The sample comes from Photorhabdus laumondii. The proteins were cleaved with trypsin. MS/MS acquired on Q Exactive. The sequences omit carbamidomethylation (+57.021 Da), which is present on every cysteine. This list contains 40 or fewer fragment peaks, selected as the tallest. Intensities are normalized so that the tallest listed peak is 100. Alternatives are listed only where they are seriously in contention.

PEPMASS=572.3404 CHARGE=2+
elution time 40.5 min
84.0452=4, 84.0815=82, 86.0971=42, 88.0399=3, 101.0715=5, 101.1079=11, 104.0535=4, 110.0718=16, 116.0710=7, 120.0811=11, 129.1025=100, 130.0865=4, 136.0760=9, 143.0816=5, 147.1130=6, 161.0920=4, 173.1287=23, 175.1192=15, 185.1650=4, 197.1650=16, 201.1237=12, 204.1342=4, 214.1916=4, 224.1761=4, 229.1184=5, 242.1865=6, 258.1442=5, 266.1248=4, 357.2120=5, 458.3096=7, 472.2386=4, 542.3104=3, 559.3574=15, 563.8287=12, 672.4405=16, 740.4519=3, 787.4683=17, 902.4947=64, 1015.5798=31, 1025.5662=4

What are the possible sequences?
KIDDLTGLIR
Posterior probability: 0.99

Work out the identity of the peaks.
84.0815 immonium K-NH3, 902.4947 y8, 86.0971 immonium L/I, 1015.5798 y9, 787.4683 y7, 672.4405 y6, 559.3574 y5, 175.1192 y1, 563.8287 precursor-NH3²⁺, 201.1237 int. ID-CO, 101.1079 a1, 458.3096 y4, 242.1865 b2, 229.1184 int. ID, 357.2120 b3, 472.2386 b4, 214.1916 a2, 224.1761 b2-H2O, 88.0399 immonium D